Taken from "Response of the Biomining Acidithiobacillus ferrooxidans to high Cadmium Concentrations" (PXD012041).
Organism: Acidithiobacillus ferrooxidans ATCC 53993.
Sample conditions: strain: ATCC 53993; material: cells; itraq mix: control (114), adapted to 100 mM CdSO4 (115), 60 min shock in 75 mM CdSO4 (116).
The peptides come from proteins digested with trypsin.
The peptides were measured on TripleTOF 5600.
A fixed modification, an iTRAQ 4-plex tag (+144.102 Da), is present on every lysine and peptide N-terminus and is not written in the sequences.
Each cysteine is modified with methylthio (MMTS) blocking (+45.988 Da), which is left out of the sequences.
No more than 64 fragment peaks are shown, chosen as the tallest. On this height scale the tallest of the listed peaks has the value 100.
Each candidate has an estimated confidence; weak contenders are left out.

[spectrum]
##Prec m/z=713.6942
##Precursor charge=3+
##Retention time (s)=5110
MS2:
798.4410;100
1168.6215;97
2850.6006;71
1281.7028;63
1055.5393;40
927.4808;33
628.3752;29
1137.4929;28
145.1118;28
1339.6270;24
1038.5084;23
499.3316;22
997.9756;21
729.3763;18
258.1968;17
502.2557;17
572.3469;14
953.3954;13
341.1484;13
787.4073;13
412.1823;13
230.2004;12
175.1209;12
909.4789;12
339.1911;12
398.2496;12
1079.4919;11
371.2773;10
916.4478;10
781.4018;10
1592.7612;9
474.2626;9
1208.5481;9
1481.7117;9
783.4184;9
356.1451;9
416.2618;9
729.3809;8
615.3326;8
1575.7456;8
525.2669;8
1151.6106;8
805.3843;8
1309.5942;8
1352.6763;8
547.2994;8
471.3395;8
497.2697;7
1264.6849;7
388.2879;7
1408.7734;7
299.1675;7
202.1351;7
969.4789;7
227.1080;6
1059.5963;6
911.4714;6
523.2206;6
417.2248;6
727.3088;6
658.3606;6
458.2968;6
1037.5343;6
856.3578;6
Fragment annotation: y1 175.12; b3-H2O 398.25; b3 416.26; y4 417.22; b4 547.30; y6 658.36; b6-NH3 783.42; y7 787.41; b12++ 805.38; y8 916.45; y16++ 969.48; y9 1079.49; y11 1339.63; b10 1352.68; b11 1481.71; y13-NH3 1575.75; y13 1592.76
Suggested sequence: GLTMPRPYYEEQIANGR, 99%
Mods: only the fixed ones
Formula: C91[13C]3H147N26[15N]O28S
Precursor error: -4.3 ppm
Explained intensity: 16%
Taxon: Acidithiobacillus ferrooxidans
Stretches of unproven order: L2-T3, P5-R6, P7-Y8, A14-G16